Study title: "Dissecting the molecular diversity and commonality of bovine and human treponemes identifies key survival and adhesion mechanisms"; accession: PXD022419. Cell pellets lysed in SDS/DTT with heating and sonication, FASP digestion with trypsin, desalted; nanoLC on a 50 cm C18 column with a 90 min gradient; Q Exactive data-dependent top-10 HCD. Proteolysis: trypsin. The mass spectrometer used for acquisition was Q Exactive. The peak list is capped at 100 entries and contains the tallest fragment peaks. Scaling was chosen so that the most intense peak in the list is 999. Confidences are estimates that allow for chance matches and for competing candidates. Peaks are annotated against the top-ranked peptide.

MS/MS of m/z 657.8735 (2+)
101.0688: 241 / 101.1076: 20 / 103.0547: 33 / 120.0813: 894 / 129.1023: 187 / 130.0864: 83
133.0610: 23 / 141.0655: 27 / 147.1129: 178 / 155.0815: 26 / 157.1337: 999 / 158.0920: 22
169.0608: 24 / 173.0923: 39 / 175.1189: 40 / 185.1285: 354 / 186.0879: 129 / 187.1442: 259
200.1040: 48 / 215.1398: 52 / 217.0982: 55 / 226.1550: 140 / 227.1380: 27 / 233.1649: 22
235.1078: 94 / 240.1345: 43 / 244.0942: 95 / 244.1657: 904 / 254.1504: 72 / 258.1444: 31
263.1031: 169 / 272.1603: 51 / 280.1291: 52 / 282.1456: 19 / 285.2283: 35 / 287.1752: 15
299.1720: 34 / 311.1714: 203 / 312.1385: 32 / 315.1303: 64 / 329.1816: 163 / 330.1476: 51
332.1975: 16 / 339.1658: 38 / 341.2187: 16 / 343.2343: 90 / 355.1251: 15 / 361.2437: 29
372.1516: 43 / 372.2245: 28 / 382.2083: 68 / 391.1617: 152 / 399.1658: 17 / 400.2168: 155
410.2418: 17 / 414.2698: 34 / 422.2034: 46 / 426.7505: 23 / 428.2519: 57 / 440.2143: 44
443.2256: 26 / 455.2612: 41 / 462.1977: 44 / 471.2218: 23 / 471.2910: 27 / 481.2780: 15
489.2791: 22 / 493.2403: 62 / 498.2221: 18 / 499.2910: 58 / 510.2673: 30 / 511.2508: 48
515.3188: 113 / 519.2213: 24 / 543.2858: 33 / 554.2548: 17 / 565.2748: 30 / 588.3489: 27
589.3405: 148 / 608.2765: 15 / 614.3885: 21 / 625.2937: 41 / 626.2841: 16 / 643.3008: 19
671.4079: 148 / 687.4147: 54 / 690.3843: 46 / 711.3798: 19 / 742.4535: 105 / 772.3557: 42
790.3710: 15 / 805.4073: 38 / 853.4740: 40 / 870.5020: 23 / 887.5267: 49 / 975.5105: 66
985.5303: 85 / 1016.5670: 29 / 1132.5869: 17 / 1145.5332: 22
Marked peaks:
175.1189 → y1
489.2791 → y5
588.3489 → y6
687.4147 → y7
887.5267 → y9
1016.5670 → y10
186.0879 → b2
299.1720 → b3
870.5020 → y9-NH3
169.0608 → b2-NH3
282.1456 → b3-NH3
511.2508 → b5-H2O
158.0920 → a2
Putative peptide: ANIETVVVGVGTR
How sure: very likely, 90%
Modifications: none; Chemical formula: C56H99N17O19; Theoretical neutral mass: 1313.7303 Da; Cleavages seen: 7 of 12; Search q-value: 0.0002; Precursor neutral mass: 1313.732 Da
Probably mixed in: AIFDQAGVTAVPK (2+), giving y1 147.1129, b2 185.1285, y2 244.1657, b3 332.1975, y3 343.2343, y4 414.2698, y5 515.3188, y6 614.3885, y7 671.4079, y10 985.5303